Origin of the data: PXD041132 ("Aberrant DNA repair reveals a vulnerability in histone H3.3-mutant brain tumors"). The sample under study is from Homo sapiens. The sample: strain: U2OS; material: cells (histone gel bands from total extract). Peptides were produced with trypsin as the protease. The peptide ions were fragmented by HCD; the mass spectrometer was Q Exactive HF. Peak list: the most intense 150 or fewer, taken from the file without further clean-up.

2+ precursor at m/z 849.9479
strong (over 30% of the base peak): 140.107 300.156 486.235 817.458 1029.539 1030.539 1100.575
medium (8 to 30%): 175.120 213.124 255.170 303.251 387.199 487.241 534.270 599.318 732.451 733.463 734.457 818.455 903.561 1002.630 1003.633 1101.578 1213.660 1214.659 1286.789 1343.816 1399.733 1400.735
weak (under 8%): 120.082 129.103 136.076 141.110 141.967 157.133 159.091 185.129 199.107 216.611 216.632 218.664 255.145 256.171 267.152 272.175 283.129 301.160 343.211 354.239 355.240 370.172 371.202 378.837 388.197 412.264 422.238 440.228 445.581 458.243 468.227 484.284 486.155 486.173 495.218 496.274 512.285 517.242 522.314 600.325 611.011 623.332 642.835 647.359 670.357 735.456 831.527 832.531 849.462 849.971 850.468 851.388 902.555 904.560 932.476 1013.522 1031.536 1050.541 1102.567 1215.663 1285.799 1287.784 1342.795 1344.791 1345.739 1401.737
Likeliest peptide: DK(+56.03)WLAPDGLIFPDR, high
Modified residues: propionylation on K2 | Formula: C80H119N19O22 | Share of listed intensity explained: 65% | Protein: Protein arginine N-methyltransferase 1 (PRMT1, Q99873) | Position in protein: 182-195 | Organism: Homo sapiens
Matched peaks: y(9) 1029.539; b(2) 300.156; b(3) 486.235; y(10) 1100.575; y(9) 13C 1030.539; y(7) 817.458; y(11) 1213.660; y(10) 13C 1101.578; y(11) 13C 1214.659; y(12) 1399.733; y(12) 13C 1400.735; y(3) 387.199; y(1) 175.120; b(4) 599.318; y(4) 534.270; y(7) 13C 818.455; b(3) 13C 487.241; b(5) 670.357; y(9) 13C2 1031.536; b(2) 13C 301.160; b(2)-NH3 283.129; y(12) 13C2 1401.737; y(11) 13C2 1215.663; b(4) 13C 600.325; y(3)-NH3 370.172; a(3) 458.243; y(5) 647.359; Imm-F 120.082; internal PDGLI 496.274; y(4)-NH3 517.242; b(3)-H2O 468.227; internal LA 185.129; Imm-W 159.091; internal LA-CO 157.133